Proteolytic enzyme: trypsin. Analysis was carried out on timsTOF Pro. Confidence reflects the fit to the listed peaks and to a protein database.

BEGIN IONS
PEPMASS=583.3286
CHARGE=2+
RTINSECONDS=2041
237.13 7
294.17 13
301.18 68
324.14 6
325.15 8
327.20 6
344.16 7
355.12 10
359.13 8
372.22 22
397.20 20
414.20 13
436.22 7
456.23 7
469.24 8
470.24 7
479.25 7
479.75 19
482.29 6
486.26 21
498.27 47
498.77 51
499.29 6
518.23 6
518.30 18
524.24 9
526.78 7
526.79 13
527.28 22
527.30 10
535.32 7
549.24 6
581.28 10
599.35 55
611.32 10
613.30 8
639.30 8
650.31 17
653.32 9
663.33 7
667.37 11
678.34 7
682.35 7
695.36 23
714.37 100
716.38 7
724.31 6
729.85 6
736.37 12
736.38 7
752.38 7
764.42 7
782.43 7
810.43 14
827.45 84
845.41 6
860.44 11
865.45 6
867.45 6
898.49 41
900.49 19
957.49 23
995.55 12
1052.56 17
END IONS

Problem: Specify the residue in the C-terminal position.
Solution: K (lysine).

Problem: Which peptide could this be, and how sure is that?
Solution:
* LGPALDLNAPGK, 99%

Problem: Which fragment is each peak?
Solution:
301.18  y3
372.22  y4
397.20  internal PALD
414.20  internal DLNA
469.24  y5-NH3
486.26  y5
498.27  y10^2
498.77  y10^2+i
526.79  y11^2
599.35  y6
714.37  y7
810.43  y8-NH3
827.45  y8
865.45  b9
898.49  y9
995.55  y10
1052.56  y11

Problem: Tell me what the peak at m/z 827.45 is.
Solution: The identity of the m/z 827.45 peak is y8: the last 8 residues (LDLNAPGK), charge 1+.

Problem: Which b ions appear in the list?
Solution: b9.